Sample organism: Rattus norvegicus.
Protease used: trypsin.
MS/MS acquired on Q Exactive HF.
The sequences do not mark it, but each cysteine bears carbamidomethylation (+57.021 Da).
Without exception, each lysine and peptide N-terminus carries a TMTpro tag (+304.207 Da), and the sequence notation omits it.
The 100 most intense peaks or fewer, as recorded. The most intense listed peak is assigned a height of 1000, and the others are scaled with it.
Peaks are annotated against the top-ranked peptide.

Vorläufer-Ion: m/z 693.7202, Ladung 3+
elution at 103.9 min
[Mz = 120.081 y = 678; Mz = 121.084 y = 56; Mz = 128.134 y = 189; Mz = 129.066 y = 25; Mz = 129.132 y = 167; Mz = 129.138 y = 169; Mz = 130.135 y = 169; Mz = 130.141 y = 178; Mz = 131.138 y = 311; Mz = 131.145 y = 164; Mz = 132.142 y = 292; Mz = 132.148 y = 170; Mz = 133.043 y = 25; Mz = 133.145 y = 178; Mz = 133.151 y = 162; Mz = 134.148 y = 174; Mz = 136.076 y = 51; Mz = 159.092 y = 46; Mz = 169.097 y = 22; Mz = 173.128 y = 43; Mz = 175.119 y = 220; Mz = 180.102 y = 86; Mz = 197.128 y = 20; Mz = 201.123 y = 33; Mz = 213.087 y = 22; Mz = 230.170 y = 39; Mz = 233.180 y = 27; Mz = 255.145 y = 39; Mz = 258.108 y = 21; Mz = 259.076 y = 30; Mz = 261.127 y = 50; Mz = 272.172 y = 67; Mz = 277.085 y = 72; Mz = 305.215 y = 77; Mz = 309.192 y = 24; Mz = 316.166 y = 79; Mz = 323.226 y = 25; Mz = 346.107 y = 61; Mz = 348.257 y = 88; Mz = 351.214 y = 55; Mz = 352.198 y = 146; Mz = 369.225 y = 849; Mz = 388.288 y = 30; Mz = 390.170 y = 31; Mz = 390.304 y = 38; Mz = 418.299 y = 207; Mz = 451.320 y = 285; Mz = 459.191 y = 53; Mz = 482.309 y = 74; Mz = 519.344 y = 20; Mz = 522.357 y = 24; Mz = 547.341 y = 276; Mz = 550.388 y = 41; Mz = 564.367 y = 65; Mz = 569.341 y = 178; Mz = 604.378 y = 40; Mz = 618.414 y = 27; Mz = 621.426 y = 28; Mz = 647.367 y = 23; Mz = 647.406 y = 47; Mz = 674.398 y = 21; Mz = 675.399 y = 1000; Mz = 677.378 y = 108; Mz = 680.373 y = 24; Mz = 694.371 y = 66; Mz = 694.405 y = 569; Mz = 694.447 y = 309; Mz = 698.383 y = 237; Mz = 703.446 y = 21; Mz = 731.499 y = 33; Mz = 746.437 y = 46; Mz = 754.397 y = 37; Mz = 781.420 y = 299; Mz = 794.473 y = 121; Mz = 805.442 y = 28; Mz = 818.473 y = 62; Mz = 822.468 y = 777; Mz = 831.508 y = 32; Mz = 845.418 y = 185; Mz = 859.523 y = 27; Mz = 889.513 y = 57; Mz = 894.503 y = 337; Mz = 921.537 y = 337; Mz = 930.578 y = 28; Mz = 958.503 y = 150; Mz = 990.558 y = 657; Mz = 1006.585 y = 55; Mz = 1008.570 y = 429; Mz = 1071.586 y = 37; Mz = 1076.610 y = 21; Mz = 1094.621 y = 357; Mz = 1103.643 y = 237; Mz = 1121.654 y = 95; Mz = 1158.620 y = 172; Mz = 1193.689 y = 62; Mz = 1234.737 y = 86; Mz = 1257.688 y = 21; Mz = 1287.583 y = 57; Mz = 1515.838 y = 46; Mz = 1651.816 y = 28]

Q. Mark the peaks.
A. y1 at 175.119, y2 at 272.172, y3 at 369.225, y4 at 482.309, y5 at 569.341, y6 at 698.383, y7 at 845.418, y8 at 958.503, y9 at 1071.586, y10 at 1158.620, y11 at 1257.688, b1 at 418.299, b2 at 547.341, b3 at 675.399, b4 at 822.468, b5 at 921.537, b6 at 1008.570, b7 at 1121.654, b8 at 1234.737, y2-17 at 255.145, y3-18 at 351.214, y3-17 at 352.198, y6-18 at 680.373, y7-64 at 781.420, y8-64 at 894.503, y10-64 at 1094.621, y11-64 at 1193.689, b4-17 at 805.442, b6-18 at 990.558, b7-18 at 1103.643, a1 at 390.304, a2 at 519.344, a3 at 647.406, a4 at 794.473, SI-28 internal at 173.128, SI internal at 201.123, EQ internal at 258.108, M[+15.9949]E-18 internal at 259.076, LM[+15.9949] internal at 261.127, M[+15.9949]E internal at 277.085, LM[+15.9949]E internal at 390.170, immonium F at 120.081, tag ion at 305.215, reporter ion at 128.134, reporter ion at 129.132, reporter ion at 129.138, reporter ion at 130.135, reporter ion at 130.141, reporter ion at 131.138, reporter ion at 131.145, reporter ion at 132.142, reporter ion at 132.148, reporter ion at 133.145, reporter ion at 133.151, reporter ion at 134.148, immonium F+i at 121.084

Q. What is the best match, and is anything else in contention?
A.
1. LEQFVSILM[+15.9949]ESIPPR (0.99)

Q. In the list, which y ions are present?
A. y1, y2, y3, y4, y5, y6, y7, y8, y9, y10 and y11.

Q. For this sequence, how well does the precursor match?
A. The mass error is -0.9 ppm, as the calculated m/z is 693.7208.

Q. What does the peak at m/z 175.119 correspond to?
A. m/z 175.119 = y1; the last residue (R), charge 1+.

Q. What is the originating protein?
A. Purine nucleoside phosphorylase (Pnp, P85973), residues 271 to 285.